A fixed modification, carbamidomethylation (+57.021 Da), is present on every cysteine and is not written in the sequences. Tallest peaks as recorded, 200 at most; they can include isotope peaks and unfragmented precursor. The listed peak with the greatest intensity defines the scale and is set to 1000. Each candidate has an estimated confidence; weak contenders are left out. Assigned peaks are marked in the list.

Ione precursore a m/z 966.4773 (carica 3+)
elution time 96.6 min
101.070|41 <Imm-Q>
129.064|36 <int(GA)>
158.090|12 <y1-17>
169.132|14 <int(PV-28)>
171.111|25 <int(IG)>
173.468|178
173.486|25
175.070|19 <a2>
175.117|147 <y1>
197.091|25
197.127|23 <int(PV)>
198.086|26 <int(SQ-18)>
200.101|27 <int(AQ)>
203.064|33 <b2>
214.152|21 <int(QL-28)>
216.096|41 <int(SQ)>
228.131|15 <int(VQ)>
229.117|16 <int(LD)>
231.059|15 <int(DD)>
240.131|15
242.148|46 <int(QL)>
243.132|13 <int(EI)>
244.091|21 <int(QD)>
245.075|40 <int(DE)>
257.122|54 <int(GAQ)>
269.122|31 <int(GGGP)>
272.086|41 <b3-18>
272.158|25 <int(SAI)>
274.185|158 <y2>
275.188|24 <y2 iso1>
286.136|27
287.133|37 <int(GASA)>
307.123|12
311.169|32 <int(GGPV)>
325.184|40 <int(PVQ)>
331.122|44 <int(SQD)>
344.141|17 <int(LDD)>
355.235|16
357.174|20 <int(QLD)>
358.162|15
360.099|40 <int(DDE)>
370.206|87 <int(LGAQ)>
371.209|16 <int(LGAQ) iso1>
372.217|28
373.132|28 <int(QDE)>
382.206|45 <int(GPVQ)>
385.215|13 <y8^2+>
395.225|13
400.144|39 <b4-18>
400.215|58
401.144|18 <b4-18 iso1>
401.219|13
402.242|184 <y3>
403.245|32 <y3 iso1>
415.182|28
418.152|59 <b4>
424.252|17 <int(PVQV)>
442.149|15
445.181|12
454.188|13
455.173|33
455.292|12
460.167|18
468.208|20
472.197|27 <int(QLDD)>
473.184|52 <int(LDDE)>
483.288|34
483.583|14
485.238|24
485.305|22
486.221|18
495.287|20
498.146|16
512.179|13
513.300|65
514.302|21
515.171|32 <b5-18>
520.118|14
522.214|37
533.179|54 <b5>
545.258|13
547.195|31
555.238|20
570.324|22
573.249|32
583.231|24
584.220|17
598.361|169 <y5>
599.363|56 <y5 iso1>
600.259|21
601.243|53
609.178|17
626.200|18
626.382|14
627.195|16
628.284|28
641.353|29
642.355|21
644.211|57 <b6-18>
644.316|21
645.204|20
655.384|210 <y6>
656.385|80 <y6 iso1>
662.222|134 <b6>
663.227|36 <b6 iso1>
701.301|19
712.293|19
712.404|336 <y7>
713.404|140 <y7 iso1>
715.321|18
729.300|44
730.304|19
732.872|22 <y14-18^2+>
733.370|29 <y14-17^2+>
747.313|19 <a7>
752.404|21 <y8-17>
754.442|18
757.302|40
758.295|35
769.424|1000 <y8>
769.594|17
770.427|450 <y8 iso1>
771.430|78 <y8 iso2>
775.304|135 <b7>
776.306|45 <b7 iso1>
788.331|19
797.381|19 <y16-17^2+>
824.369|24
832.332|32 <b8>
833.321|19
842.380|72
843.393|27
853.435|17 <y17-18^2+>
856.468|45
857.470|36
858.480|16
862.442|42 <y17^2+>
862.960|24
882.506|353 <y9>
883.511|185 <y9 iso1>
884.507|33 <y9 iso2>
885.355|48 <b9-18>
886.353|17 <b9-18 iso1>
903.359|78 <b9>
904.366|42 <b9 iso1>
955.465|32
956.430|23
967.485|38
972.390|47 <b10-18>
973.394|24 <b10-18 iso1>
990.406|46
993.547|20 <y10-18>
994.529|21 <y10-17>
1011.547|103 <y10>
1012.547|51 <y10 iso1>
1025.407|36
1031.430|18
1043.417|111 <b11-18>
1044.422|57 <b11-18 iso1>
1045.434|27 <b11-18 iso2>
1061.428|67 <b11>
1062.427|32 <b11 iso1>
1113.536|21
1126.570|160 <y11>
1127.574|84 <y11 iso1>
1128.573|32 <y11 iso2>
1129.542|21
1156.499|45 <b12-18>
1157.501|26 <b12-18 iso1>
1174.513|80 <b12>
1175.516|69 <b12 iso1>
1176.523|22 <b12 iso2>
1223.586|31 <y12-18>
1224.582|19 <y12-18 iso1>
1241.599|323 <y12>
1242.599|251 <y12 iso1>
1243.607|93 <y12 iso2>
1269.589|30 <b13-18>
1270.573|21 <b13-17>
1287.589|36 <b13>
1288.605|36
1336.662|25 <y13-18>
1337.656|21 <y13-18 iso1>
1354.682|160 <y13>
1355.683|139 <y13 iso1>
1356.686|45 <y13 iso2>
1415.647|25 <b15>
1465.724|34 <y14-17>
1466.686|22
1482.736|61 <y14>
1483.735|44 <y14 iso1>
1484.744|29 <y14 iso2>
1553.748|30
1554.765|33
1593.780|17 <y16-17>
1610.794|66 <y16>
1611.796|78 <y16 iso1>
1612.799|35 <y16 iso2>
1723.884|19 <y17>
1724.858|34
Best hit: DSSQDEIGASAILGAQLDDELGGGPVQVR [99%]
Modified residues: none
Formula: C120H197N35O48
Precursor error: +1.7 ppm
Share of listed intensity explained: 79%
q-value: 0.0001
Protein match: Gelsolin (ROHU_016235, A0A498NKF8)
Species: Labeo rohita

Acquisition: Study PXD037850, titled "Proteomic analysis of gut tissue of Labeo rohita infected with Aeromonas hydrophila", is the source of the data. Sample species: Labeo rohita. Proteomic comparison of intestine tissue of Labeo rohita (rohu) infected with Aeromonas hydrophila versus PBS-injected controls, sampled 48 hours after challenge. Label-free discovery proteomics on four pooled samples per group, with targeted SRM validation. Experimental condition: material: intestine tissue; treatment: vehicle (PBS injection); time: 48 hours post infection. Digestion protease: trypsin. The spectra come from Orbitrap Fusion, and fragmentation was by HCD.